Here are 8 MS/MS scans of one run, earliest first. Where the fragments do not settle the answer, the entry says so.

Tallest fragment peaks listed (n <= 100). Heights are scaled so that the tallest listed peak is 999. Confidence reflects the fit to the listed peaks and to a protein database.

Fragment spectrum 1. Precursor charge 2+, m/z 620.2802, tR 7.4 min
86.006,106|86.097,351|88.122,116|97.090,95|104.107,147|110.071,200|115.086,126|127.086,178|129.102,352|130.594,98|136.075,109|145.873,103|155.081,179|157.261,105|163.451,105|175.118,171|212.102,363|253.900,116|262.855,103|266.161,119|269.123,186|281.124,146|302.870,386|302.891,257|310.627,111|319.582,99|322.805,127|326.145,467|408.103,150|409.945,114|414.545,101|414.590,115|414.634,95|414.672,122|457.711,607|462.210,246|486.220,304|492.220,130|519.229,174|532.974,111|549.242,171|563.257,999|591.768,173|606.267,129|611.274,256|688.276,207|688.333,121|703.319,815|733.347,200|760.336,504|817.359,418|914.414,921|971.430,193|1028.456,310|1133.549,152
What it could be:
#1 GGPGGPGGPGGP[Oxidation]M[Oxidation]GR | likely, 70%
Identified fragments: 175.118 = y(1)+; 492.220 = y(4)+; 549.242 = y(5)+; 606.267 = y(6)+; 703.319 = y(7)+; 760.336 = y(8)+; 817.359 = y(9)+; 914.414 = y(10)+; 457.711 = y(10)++; 971.430 = y(11)+; 486.220 = y(11)++; 1028.456 = y(12)+; 563.257 = y(13)++; 591.768 = y(14)++; 212.102 = b(3)+; 269.123 = b(4)+; 326.145 = b(5)+; 462.210 = b(7)-H2O+; 519.229 = b(8)-H2O+; 611.274 = precursor-H2O++; 127.086 = GP-CO internal; 155.081 = GP internal

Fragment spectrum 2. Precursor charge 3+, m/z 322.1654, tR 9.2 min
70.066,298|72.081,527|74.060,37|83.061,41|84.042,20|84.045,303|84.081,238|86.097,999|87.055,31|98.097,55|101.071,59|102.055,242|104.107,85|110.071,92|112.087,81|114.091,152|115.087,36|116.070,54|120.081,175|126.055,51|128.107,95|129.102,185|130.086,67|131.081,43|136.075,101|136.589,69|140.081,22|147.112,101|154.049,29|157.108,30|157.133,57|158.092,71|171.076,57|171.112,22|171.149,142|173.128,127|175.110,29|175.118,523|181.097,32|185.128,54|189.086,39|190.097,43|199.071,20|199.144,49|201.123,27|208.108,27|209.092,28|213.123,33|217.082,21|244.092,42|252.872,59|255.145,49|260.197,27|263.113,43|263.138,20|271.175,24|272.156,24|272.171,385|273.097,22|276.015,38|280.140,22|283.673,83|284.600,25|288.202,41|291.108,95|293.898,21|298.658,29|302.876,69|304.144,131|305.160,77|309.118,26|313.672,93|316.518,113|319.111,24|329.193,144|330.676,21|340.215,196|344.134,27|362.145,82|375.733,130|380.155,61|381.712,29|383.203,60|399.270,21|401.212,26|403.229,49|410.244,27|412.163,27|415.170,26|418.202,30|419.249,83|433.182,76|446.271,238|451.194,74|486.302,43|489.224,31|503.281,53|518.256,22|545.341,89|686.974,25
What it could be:
#1 [Acetyl]-EHAALEPR | likely, 80%
Identified fragments: 175.118 = y(1)+; 272.171 = y(2)+; 136.589 = y(2)++; 401.212 = y(3)+; 309.118 = b(2)+; 380.155 = b(3)+; 451.194 = b(4)+; 157.108 = y(1)-H2O+; 158.092 = y(1)-NH3+; 255.145 = y(2)-NH3+; 383.203 = y(3)-H2O+; 291.108 = b(2)-H2O+; 362.145 = b(3)-H2O+; 433.182 = b(4)-H2O+; 280.140 = HAA internal; 70.066 = imm. P; 84.045 = imm. E-H2O; 86.097 = imm. L/I; 102.055 = imm. E; 110.071 = imm. H; 112.087 = imm. R-NH3

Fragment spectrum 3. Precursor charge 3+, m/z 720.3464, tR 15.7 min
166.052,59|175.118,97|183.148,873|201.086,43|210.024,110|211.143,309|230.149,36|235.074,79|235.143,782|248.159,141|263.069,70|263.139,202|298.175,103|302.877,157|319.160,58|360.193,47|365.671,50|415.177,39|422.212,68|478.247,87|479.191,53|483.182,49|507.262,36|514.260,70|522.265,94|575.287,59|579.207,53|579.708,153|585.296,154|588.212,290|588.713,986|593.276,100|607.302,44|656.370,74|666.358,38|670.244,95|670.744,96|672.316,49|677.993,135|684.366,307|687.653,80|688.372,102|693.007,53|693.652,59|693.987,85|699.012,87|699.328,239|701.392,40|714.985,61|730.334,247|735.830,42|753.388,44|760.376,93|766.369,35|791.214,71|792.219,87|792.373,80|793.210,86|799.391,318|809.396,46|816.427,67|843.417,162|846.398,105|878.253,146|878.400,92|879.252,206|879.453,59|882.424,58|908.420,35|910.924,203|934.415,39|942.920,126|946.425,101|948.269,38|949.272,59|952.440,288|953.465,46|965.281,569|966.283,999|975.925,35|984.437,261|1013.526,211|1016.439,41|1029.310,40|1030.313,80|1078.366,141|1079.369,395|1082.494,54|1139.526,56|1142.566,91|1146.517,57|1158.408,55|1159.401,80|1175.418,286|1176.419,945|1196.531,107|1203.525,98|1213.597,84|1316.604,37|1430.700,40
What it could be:
#1 ERVEAVN[Deamidated]M[Oxidation]AEGIIHDTETK | confident, 99%
Modified residues: deamidation on N7 and oxidation on M8; Molecular formula: C89H147N25O35S
Identified fragments: 248.159 = y(2)+; 478.247 = y(4)+; 593.276 = y(5)+; 730.334 = y(6)+; 365.671 = y(6)++; 843.417 = y(7)+; 422.212 = y(7)++; 1013.526 = y(9)+; 507.262 = y(9)++; 1142.566 = y(10)+; 1213.597 = y(11)+; 607.302 = y(11)++; 514.260 = b(4)+; 585.296 = b(5)+; 684.366 = b(6)+; 799.391 = b(7)+; 946.425 = b(8)+; 1146.517 = b(10)+; 1203.525 = b(11)+; 1316.604 = b(12)+; 230.149 = y(2)-H2O+; 672.316 = y(12)-NH3++; 666.358 = b(6)-H2O+; 882.424 = b(8)-CH4SO+; 953.465 = b(9)-CH4SO+; 1139.526 = b(11)-CH4SO+; 656.370 = a(6)+; 699.012 = precursor-CH4SO+++

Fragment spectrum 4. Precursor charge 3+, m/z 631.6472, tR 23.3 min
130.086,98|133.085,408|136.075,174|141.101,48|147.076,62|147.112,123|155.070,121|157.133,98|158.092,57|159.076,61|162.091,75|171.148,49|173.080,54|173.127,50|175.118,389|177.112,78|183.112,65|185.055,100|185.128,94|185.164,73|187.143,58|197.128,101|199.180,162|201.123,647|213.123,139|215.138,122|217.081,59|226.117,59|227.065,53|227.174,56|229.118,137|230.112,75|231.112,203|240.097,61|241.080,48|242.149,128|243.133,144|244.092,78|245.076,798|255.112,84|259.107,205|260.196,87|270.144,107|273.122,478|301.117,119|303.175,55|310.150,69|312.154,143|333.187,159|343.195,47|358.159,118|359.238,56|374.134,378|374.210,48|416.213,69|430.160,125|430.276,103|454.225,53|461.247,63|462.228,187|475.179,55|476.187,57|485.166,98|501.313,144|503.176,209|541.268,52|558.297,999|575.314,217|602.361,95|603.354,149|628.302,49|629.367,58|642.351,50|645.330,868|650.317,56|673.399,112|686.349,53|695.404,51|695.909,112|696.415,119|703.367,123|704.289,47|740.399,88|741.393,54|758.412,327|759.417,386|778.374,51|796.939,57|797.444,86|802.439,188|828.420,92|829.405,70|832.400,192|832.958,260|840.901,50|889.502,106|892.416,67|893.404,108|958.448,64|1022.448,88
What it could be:
#1 SSIQITGALEDQM[Oxidation]N[Deamidated]QLK | possible, 45%
#2 SSIQITGALEDQM[Oxidation]NQ[Deamidated]LK | possible, 40%
The site of the modification is ambiguous.
Identified fragments for the first candidate: 147.112 = y(1)+; 260.196 = y(2)+; 650.317 = y(5)+; 778.374 = y(6)+; 893.404 = y(7)+; 1022.448 = y(8)+; 416.213 = b(4)+; 130.086 = y(1)-NH3+; 829.405 = y(7)-CH4SO+; 958.448 = y(8)-CH4SO+; 270.144 = b(3)-H2O+; 740.399 = b(8)-H2O+; 147.076 = a(2)+

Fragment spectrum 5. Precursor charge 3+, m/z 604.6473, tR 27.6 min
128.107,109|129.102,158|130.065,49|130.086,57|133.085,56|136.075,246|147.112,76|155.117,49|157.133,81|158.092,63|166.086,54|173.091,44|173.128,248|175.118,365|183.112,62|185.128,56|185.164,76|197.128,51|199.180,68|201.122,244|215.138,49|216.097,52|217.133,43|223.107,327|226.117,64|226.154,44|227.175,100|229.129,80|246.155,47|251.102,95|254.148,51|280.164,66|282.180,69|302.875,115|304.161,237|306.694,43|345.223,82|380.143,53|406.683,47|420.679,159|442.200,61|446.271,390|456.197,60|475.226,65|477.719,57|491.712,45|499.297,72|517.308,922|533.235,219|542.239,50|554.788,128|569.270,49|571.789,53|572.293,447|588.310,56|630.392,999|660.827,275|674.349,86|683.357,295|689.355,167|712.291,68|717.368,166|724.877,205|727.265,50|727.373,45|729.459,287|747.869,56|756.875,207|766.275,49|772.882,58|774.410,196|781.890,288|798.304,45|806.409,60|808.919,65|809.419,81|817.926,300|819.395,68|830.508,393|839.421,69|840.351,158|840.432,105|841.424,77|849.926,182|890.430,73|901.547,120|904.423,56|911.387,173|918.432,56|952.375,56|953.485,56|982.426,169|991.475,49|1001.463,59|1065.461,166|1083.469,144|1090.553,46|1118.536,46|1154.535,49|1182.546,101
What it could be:
#1 ISVM[Oxidation]GGEQAATVLATVAR with a sodium ion in place of a proton (+21.982 Da) (unlocalised) | probable, 90%
Identified fragments: 175.118 = y(1)+; 246.155 = y(2)+; 345.223 = y(3)+; 446.271 = y(4)+; 517.308 = y(5)+; 630.392 = y(6)+; 729.459 = y(7)+; 830.508 = y(8)+; 901.547 = y(9)+; 683.357 = y(14)++; 756.875 = y(15)++; 806.409 = y(16)++; 849.926 = y(17)++; 201.122 = b(2)+; 712.291 = b(7)+; 840.351 = b(8)+; 911.387 = b(9)+; 982.426 = b(10)+; 1083.469 = b(11)+; 1182.546 = b(12)+; 158.092 = y(1)-NH3+; 229.129 = y(2)-NH3+; 499.297 = y(5)-H2O+; 306.694 = y(6)-H2O++; 674.349 = y(14)-H2O++; 724.877 = y(15)-CH4SO++; 747.869 = y(15)-H2O++; 774.410 = y(16)-CH4SO++; 817.926 = y(17)-CH4SO++; 183.112 = b(2)-H2O+; 282.180 = b(3)-H2O+; 918.432 = b(10)-CH4SO+; 1065.461 = b(11)-H2O+; 1118.536 = b(12)-CH4SO+; 173.128 = a(2)+; 157.133 = LA-CO internal; 173.091 = AT internal; 185.128 = LA internal

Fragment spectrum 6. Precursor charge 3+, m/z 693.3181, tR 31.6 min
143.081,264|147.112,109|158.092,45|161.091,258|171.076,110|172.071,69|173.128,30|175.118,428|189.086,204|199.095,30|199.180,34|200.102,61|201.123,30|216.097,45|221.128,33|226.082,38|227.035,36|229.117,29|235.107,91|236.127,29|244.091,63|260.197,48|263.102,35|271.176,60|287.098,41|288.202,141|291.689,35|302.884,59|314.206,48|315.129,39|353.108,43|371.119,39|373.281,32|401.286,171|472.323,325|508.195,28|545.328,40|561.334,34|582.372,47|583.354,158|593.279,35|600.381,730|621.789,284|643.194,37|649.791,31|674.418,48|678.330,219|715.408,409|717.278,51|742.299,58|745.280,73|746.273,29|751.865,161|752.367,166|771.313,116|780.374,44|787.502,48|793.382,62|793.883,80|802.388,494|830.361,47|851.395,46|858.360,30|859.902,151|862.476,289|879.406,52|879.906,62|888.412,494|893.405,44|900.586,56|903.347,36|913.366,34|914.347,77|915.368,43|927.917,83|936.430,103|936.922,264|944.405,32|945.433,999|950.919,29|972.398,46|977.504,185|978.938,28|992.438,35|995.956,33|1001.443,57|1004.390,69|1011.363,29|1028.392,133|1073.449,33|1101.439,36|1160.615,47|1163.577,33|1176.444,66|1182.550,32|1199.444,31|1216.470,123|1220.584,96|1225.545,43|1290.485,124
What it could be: not identified

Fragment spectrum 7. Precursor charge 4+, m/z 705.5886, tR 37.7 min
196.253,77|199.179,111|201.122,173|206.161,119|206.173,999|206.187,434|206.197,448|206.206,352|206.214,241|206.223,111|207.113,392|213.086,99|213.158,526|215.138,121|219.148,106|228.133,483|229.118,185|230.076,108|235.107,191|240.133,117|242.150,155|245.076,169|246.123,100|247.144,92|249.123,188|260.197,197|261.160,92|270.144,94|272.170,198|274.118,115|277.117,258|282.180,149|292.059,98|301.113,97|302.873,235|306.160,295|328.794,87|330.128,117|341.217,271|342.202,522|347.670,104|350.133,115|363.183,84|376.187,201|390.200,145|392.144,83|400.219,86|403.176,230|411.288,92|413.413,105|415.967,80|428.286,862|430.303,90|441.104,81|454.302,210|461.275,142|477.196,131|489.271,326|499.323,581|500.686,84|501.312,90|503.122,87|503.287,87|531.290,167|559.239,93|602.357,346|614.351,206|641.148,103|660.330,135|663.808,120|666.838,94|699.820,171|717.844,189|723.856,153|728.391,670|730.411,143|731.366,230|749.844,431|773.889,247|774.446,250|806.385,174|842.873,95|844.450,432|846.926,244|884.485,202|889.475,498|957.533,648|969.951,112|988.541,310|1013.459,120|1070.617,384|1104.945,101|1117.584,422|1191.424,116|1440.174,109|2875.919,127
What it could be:
#1 IVEFLQSFDEITAM[Oxidation]TGDGVNDAPALK with a sodium ion in place of a proton (+21.982 Da) (unlocalised) | probable, 90%
Identified fragments: 260.197 = y(2)+; 428.286 = y(4)+; 499.323 = y(5)+; 614.351 = y(6)+; 728.391 = y(7)+; 884.485 = y(9)+; 663.808 = y(13)++; 749.844 = y(15)++; 806.385 = y(16)++; 213.158 = b(2)+; 342.202 = b(3)+; 489.271 = b(4)+; 602.357 = b(5)+; 730.411 = b(6)+; 717.844 = y(15)-CH4SO++; 461.275 = a(4)+; 240.133 = APA internal; 282.180 = PAL internal; 301.113 = NDA internal; 350.133 = SFD internal; 376.187 = VEF internal; 390.200 = EFL internal; 392.144 = FDE internal

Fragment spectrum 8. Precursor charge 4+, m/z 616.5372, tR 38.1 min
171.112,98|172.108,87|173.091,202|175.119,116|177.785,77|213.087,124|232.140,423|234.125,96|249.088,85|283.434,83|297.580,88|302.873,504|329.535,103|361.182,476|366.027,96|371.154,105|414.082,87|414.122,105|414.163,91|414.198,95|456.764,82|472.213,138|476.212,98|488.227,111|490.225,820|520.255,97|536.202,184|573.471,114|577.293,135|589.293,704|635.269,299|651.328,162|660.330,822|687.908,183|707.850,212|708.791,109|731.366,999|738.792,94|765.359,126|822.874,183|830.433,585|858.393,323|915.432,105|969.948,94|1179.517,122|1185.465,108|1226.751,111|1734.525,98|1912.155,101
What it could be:
#1 TASEM[Oxidation]VLADDNFSTIVAAVEEGR plus a sodium ion in place of a proton (+21.982 Da), site not determined | probable, 90%
Identified fragments: 175.119 = y(1)+; 232.140 = y(2)+; 361.182 = y(3)+; 490.225 = y(4)+; 589.293 = y(5)+; 660.330 = y(6)+; 731.366 = y(7)+; 830.433 = y(8)+; 765.359 = y(14)++; 822.874 = y(15)++; 858.393 = y(16)++; 173.091 = b(2)+; 536.202 = b(5)+; 635.269 = b(6)+; 1185.465 = b(11)+; 472.213 = y(4)-H2O+; 371.154 = b(4)-H2O+; 171.112 = VA internal

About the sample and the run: Derived from Mus musculus. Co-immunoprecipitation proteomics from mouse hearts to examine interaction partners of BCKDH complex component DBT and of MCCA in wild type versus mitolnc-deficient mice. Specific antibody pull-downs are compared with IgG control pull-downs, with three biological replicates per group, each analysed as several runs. Recorded for this sample: genotype: wild type; treatment: anti-MCCA antibody pull-down. The enzyme used for digestion was trypsin. Spectra were recorded on Q Exactive using HCD fragmentation.